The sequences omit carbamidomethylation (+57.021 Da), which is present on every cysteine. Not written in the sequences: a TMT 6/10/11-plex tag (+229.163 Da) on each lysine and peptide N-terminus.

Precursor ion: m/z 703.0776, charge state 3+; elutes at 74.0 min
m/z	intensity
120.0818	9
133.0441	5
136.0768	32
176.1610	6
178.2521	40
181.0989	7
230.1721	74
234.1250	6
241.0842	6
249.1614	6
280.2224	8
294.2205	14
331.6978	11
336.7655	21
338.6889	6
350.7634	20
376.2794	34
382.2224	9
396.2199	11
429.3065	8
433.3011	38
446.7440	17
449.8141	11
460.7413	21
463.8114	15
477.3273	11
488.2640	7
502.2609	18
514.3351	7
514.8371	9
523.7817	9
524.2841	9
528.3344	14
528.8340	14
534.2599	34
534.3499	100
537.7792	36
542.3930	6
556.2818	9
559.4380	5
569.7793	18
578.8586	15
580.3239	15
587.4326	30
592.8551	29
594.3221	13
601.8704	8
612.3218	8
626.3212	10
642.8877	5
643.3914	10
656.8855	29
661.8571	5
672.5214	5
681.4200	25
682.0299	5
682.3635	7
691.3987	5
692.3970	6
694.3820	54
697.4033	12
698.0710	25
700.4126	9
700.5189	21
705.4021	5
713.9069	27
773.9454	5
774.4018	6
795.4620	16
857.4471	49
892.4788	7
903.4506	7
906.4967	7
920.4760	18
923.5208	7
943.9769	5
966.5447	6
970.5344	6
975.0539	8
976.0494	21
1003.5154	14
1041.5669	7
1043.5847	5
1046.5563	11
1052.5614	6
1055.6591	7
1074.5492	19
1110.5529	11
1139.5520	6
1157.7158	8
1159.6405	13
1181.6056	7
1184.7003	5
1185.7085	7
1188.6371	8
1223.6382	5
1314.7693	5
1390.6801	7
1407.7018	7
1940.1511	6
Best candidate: KIPEEEQNFTGK
Confidence in the match: firm, 99%
Other candidates: none
Modified residues: only the fixed ones
Mass error: +8.5 ppm
Organism: Desulfitobacterium hafniense
Observed mass: 2106.211 Da
Residues the ladder does not order: P3-E4
Peak identities: y1 376.2794 | y2 433.3011 | y3 534.3499 | y4 681.4200 | y5 795.4620 | y6 923.5208 | y7 1052.5614 | y8 1181.6056 | y10 1407.7018 | b1 587.4326 | b1^2+ 294.2205 | b2 700.5189 | b2^2+ 350.7634 | b4^2+ 463.8114 | b5 1055.6591 | b5^2+ 528.3344 | b6 1184.7003 | b6^2+ 592.8551 | b7^2+ 656.8855 | b8^2+ 713.9069 | y6-NH3 906.4967 | y10-NH3 1390.6801 | a1 559.4380 | a2 672.5214 | precursor-NH3^3+ 697.4033 | imm(F) 120.0818 | whole tag 230.1721 | b5^2+ isotope 528.8340 | b6 isotope 1185.7085
Apparently also in the isolation window: RFEEEM(+15.99)ALYCGTK (3+, m/z 703.36): y2 477.3273 | y4 694.3820 | y5 857.4471 | b5 920.4760 | y6 970.5344 | y7 1041.5669

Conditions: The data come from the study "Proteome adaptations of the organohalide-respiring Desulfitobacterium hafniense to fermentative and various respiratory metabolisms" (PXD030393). The sample comes from Desulfitobacterium hafniense DCB-2. The enzyme used for digestion was trypsin. The instrument was Orbitrap Fusion Lumos, and the fragmentation method was HCD.